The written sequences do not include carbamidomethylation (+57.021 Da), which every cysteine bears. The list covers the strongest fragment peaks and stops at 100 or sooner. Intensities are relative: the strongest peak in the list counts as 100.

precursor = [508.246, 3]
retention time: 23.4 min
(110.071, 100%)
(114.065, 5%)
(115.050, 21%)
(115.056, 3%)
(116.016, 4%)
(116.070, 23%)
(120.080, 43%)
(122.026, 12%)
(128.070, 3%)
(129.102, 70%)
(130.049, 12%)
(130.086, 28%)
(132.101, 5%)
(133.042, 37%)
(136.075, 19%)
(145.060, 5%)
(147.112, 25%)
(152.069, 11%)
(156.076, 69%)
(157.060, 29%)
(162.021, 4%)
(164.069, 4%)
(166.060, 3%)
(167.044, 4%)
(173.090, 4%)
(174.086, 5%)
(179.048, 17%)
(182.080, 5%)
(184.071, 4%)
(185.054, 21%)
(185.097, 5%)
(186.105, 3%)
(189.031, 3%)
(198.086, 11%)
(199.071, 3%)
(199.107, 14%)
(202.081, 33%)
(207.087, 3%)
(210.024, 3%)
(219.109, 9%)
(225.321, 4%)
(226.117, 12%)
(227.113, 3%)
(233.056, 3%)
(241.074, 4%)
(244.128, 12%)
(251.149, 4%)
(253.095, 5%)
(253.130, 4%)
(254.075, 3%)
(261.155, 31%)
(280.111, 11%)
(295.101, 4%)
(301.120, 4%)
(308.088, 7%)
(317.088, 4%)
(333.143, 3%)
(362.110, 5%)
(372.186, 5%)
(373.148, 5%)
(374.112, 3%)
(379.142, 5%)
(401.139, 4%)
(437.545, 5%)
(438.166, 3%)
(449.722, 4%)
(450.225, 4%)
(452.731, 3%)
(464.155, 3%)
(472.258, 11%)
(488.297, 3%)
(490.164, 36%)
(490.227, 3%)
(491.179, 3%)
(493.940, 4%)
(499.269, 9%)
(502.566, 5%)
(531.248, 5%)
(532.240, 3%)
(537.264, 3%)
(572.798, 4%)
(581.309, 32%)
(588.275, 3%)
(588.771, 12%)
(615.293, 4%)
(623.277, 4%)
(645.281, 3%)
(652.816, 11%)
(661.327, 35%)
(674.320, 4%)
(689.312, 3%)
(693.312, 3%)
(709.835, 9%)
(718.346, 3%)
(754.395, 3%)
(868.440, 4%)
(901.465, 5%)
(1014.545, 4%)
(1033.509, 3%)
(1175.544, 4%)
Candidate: SNCFAIRHFENK
ID confidence: firm, 99%
Lower-ranked matches: n/a
Modified residues: only the fixed ones
Molecular formula: C66H99N21O19S
Matched intensity: 51%
Bonds covered: 9 of 11
From protein: Integral membrane protein 2B (ITM2B, Q9Y287)
Position in protein: 246-257
Organism: Homo sapiens
Precursor neutral mass: 1521.716 Da
Marked peaks: 110.071 -> immonium H, 120.080 -> immonium F, 129.102 -> y1-H2O, 130.086 -> y1-NH3, 133.042 -> immonium C(cam), 147.112 -> y1, 174.086 -> a2, 184.071 -> b2-H2O, 185.054 -> b2-NH3, 202.081 -> b2, 244.128 -> y2-NH3, 261.155 -> y2, 362.110 -> b3, 372.186 -> y3-H2O, 379.142 -> internal CFA, 472.258 -> y7++, 488.297 -> internal FAIR, 502.566 -> p-NH3+++, 537.264 -> y4, 572.798 -> y9-NH3++, 581.309 -> y9++, 623.277 -> b10-NH3++, 652.816 -> y10-NH3++, 661.327 -> y10++, 674.320 -> y5, 709.835 -> y11-NH3++, 718.346 -> y11++, 1014.545 -> y8

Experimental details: The analysed material came from Homo sapiens. Conditions of this sample: material: urine; clinical group: healthy; extract: endogenous peptide fraction (ultrafiltrate); fraction: fraction 7-9; method: LC-MS/MS, Q Exactive. Fragmentation used: HCD.